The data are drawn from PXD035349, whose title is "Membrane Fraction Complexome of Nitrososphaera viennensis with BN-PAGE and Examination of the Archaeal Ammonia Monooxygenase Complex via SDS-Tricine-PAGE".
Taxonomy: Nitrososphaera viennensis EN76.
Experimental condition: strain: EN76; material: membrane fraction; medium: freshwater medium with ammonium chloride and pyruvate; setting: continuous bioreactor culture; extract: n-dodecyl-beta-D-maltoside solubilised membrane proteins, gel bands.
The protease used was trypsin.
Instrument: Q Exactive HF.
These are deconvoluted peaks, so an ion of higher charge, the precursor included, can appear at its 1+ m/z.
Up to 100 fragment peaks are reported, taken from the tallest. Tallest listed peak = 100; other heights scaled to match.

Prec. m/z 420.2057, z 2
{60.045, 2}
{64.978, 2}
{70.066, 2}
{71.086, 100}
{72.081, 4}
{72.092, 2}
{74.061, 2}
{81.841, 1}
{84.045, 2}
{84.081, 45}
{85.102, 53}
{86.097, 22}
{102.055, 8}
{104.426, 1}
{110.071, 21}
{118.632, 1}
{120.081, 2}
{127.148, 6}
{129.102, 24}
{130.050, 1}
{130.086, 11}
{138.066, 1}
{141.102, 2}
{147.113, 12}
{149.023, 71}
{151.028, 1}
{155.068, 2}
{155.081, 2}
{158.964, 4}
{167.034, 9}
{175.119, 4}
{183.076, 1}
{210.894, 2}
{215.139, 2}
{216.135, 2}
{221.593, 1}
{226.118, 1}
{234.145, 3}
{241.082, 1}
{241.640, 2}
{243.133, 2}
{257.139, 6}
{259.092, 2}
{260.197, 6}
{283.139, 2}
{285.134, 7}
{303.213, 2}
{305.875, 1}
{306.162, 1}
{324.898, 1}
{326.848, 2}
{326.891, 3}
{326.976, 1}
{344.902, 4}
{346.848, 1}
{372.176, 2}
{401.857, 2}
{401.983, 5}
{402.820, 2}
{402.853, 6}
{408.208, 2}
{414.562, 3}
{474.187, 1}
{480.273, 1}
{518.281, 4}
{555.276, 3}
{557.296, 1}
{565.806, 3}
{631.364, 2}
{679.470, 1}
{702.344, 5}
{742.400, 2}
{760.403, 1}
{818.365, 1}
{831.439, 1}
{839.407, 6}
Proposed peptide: HFFSSSK (90%)
Modified residues: none | Elemental formula: C39H54N10O11 | Share of listed intensity explained: 28% | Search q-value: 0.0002 | Protein match: Uncharacterized protein (NVIE_011260, A0A060HQA4) | Organism: Nitrososphaera viennensis | Neutral mass: 838.397 Da
Ions assigned:
m/z 84.081: immonium K-17
m/z 129.102: y1-18
m/z 110.071: immonium H
m/z 147.113: y1
m/z 130.086: y1-17
m/z 285.134: b2
m/z 839.407: prec
m/z 257.139: a2
m/z 702.344: y6
m/z 234.145: y2
m/z 555.276: y5
m/z 120.081: immonium F
m/z 60.045: immonium S
m/z 408.208: y4
m/z 216.135: y2-18